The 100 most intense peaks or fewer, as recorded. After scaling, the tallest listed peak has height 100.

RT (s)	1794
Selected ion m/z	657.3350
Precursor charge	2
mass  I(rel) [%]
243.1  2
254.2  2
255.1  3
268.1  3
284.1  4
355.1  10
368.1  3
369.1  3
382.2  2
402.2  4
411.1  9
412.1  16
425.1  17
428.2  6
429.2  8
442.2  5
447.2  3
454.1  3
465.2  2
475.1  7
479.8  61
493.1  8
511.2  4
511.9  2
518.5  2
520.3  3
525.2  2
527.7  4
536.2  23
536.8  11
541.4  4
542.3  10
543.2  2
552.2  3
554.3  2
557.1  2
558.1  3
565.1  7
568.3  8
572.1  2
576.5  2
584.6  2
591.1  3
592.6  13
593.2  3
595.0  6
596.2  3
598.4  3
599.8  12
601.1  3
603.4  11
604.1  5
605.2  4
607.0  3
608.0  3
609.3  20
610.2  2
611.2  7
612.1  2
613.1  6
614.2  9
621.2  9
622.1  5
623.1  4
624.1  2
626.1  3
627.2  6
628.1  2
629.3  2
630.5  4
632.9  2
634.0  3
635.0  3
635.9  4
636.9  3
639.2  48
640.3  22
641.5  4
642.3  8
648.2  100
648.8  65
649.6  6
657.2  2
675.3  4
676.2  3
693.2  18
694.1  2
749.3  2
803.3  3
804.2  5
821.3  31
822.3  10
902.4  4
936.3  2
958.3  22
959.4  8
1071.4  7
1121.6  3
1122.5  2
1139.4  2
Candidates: {"EIIHQQM[Dioxidation]GGLR": "90%"}
Calculated monoisotopic mass: 1312.6558 Da | Bonds covered: 8 of 10 | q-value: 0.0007 | Taxon: Escherichia coli | Precursor neutral mass: 1312.655 Da | Stretches of unproven order: G8-L10
Marked peaks:
b2: 243.1
y4: 402.2
y7++: 411.1
a4: 465.2
b4-H2O: 475.1
y8++: 479.8
b4: 493.1
y9++: 536.2
y5: 565.1
y10++: 592.6
b5: 621.2
b5 M+1: 622.1
precursor-H2O++: 648.2
y6: 693.2
y6 M+1: 694.1
b6: 749.3
y7-NH3: 804.2
y7: 821.3
y7 M+1: 822.3
y8: 958.3
y8 M+1: 959.4
y9: 1071.4
b10: 1139.4

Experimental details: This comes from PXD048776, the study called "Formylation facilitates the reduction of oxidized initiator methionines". Sample: Escherichia coli. Sample conditions: method: C18 nanoLC, Orbitrap Fusion Lumos, positive mode, DDA CID. Digestion of the proteins employed trypsin. For these spectra the fragmentation method was CID. Fragment masses are of low resolution, good to about 0.5 m/z.